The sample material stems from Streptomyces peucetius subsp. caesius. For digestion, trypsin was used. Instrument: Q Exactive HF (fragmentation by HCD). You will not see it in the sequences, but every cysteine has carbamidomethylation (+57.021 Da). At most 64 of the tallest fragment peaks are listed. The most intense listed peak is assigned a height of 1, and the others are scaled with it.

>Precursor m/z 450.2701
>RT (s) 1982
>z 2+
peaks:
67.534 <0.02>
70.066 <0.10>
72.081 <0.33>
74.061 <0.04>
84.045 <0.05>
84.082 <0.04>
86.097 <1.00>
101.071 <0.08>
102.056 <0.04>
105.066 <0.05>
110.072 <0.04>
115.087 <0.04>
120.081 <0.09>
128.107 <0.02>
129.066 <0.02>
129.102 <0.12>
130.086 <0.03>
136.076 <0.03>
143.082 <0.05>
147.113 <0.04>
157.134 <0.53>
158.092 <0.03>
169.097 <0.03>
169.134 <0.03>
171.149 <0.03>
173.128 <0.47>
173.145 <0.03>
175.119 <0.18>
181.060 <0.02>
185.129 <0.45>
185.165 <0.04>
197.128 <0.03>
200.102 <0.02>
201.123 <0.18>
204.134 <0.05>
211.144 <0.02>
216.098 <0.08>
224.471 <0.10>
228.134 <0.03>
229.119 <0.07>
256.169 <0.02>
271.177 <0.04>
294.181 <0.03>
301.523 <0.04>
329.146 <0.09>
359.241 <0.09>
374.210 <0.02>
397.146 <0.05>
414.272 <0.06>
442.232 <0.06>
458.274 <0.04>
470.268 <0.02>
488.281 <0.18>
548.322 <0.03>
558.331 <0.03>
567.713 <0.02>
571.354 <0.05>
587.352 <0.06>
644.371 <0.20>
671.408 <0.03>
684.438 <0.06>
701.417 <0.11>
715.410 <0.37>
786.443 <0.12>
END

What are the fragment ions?
86.10,imm(L/I)
157.13,a2+
185.13,b2+
715.41,y7+
72.08,imm(V)
644.37,y6+
175.12,y1+
488.28,y4+
201.12,VE-CO internal
786.44,y8+
359.24,y3+
101.07,AG-CO internal
229.12,VE internal
587.35,y5+
143.08,AA internal
84.05,imm(E-H2O)
271.18,y2-NH3+
115.09,AA-CO internal
102.06,imm(E)
158.09,y1-NH3+
294.18,y5++
228.13,AGV internal
200.10,AAG internal
256.17,b3+
470.27,y4-H2O+
129.07,AG internal

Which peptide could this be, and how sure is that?
LAAGVEALR
Certainty: 0.99

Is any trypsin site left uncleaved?
None were missed.

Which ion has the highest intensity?
m/z 86.097 corresponds to imm(L/I), i.e. the immonium ion of leucine or isoleucine.